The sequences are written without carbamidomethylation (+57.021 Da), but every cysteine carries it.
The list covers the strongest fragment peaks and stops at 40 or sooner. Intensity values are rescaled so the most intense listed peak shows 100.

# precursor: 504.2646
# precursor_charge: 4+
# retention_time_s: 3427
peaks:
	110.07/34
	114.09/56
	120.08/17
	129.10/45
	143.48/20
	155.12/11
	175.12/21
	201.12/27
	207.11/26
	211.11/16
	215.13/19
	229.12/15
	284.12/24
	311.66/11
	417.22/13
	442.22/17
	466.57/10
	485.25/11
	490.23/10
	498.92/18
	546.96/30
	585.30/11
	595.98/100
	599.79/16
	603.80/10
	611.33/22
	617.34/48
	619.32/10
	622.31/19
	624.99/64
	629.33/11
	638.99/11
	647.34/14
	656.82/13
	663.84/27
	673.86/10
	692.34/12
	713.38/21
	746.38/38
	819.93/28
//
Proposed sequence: (+42.01)-VSFGGVVKDSLHELSGGQR
Confidence: moderate
Close rivals: n/a
Labelled peaks:
immonium H	110.07
a1	114.09
immonium F	120.08
y1	175.12
a2	201.12
b2-H2O	211.11
b2	229.12
y4	417.22
y8^2+	442.22
b13^3+	466.57
b5	490.23
y16^3+	546.96
y17^3+	595.98
y11^2+	599.79
y6	617.34
y18^3+	624.99
y12^2+	663.84
y13^2+	713.38
y7	746.38
y16^2+	819.93

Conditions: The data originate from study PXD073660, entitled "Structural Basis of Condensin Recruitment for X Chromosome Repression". Sample: Caenorhabditis elegans. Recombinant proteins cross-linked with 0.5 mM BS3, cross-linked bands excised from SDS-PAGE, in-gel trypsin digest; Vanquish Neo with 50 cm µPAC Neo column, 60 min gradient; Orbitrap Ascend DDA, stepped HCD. Protein cleavage by trypsin. Acquisition instrument: Orbitrap Ascend.